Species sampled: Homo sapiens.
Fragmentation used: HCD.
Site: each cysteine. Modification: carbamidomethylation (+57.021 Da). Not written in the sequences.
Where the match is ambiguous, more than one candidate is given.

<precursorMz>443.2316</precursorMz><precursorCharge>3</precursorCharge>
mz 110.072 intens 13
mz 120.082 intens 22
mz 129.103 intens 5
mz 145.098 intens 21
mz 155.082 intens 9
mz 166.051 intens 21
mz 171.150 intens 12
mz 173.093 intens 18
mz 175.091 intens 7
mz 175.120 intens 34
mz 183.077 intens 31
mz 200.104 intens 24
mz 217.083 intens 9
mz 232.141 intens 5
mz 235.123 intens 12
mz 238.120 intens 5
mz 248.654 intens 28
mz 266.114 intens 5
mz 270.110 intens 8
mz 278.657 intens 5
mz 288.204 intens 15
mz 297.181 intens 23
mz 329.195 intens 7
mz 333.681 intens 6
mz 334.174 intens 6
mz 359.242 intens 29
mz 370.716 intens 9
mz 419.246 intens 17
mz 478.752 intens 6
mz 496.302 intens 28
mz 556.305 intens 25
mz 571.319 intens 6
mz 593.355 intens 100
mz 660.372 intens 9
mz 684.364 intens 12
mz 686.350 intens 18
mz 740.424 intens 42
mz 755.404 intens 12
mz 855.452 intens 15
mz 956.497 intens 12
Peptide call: AQTATDFPHAIR (prob. 0.99)
PTMs: none
Share of listed intensity explained: 70%
Bonds covered: 9 of 11
Protein: Aminopeptidase O (AOPEP, Q8N6M6)
Protein positions: 234-245
Order not shown by the fragments: A1-Q2, T3-A4
Interpreted peaks:
y5: 593.355
y6: 740.424
y1: 175.120
b2-17: 183.077
y3: 359.242
y4^2: 248.654
y4: 496.302
b2: 200.104
y5^2: 297.181
imm. F: 120.082
internal TA-28: 145.098
internal TA: 173.093
y2: 288.204
y7: 855.452
imm. H: 110.072
y8: 956.497
internal TD: 217.083
internal TA-18: 155.082
y6^2: 370.716
y8^2: 478.752
Probably co-isolated: MAQHMIR/2 at m/z 443.72, with y3 419.246, y4 556.305, y5 684.364, y6 755.404